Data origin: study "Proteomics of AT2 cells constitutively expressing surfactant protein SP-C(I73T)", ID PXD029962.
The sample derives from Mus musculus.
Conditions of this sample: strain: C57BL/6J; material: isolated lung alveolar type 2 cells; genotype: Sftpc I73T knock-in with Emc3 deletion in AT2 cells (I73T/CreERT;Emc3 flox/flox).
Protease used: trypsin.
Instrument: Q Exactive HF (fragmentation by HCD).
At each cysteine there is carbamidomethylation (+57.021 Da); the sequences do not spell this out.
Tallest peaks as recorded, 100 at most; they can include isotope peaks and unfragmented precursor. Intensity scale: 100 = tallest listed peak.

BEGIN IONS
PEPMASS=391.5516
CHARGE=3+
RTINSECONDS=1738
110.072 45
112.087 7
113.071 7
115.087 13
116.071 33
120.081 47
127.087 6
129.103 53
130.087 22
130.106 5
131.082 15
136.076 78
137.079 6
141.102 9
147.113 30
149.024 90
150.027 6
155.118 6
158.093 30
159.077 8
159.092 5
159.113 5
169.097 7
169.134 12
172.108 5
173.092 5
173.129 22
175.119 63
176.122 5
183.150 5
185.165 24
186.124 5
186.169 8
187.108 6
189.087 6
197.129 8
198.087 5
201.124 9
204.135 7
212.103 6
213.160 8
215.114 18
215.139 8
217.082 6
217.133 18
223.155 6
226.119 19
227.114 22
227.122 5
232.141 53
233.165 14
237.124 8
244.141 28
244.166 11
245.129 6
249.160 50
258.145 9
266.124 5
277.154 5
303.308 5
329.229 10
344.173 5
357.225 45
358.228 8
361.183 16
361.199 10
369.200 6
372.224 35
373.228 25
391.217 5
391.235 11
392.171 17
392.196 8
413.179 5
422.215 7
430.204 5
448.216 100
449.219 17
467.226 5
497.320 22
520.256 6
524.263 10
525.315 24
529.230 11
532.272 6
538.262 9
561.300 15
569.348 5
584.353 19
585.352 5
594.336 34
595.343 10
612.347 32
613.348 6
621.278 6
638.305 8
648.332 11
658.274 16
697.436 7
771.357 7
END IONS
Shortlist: {"SRLPASLSEGR": 0.99}
Modifications: none
Molecular formula: C48H85N17O17
Explained intensity: 37%
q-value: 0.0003
Protein: Mucin-2 (Fcgbp, E9Q9C6)
Protein positions: 141-151
Order taken from the database: S1-R2, P4-A5
Ion assignments:
mz,ion
448.22,y4
175.12,y1
232.14,y2
357.23,b3
594.34,b6-H2O
612.35,b6
158.09,y1-NH3
244.14,b2
525.32,b5
227.11,b2-NH3
497.32,a5
584.35,a6
215.11,y2-NH3
449.22,y4+i
361.18,y3
561.30,y5
648.33,y6
595.34,b6-H2O+i
329.23,a3
358.23,b3+i
112.09,R-NH3 immonium
613.35,b6+i
176.12,y1+i
585.35,a6+i
430.20,y4-H2O